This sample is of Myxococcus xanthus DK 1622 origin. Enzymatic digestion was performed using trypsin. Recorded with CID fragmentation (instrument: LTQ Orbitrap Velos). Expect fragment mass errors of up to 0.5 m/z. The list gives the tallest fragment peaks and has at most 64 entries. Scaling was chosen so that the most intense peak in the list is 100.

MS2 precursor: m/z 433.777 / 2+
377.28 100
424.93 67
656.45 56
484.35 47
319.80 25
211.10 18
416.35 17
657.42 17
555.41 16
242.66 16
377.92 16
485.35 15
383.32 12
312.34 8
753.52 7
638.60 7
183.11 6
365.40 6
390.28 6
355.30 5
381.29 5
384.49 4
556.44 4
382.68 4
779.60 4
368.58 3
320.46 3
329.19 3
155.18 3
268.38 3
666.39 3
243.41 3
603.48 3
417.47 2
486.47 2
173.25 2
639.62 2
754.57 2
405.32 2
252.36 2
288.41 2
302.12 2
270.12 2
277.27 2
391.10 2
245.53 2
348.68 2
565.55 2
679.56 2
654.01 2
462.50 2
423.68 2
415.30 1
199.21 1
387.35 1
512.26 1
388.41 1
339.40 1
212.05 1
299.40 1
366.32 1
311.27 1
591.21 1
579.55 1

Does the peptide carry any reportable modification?
Negative.

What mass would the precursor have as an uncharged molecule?
865.539 Da = 2 × (m/z − 1.00728).

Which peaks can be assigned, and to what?
484.35 y4; 242.66 y4 2+; 555.41 y5; 656.45 y6; 753.52 y7; 377.28 y7 2+; 211.10 b2; 312.34 b3; 383.32 b4; 319.80 y6-H2O 2+; 365.40 b4-H2O; 183.11 a2; 355.30 a4; 424.93 p-H2O 2+; 366.32 b4-H2O M+1; 384.49 b4 M+1; 485.35 y4 M+1; 556.44 y5 M+1; 657.42 y6 M+1; 754.57 y7 M+1

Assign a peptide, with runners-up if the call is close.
{"LPTAPVLR": "99%"}

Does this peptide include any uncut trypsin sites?
No site was missed.